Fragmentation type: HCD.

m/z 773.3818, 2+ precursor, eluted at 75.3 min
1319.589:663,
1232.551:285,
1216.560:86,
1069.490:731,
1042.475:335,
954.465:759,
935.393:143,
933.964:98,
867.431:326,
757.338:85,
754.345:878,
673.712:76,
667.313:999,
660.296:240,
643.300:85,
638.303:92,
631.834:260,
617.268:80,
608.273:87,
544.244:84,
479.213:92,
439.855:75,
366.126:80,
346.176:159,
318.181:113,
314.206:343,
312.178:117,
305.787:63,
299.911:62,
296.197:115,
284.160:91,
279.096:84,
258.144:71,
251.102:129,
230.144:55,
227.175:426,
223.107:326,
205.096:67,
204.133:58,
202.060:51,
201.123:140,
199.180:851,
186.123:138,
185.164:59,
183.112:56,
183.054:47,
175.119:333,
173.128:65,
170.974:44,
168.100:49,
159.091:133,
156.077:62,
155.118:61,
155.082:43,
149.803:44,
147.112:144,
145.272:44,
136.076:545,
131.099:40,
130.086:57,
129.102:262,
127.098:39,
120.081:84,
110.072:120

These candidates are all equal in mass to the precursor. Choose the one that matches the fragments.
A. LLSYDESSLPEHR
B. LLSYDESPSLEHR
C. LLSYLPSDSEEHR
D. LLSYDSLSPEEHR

Option D. Compare the matched b and y ions: 9 for A, 9 for B, 8 for C and 12 for D.

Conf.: 99%
Peak assignments: 175.119 (y1+); 312.178 (y2+); 667.313 (y5+); 754.345 (y6+); 867.431 (y7+); 954.465 (y8+); 1069.490 (y9+); 1232.551 (y10+); 1319.589 (y11+); 660.296 (y11++); 227.175 (b2+); 314.206 (b3+); 608.273 (y10-NH3++); 296.197 (b3-H2O+); 1216.560 (b11-H2O+); 199.180 (a2+); 173.128 (int(LS-CO)); 183.112 (int(LS-H2O)); 201.123 (int(LS)); 223.107 (int(SY-CO)); 251.102 (int(SY)); 279.096 (int(YD)); 366.126 (int(SYD)); 479.213 (int(LSYD)); 110.072 (imm. H); 136.076 (imm. Y)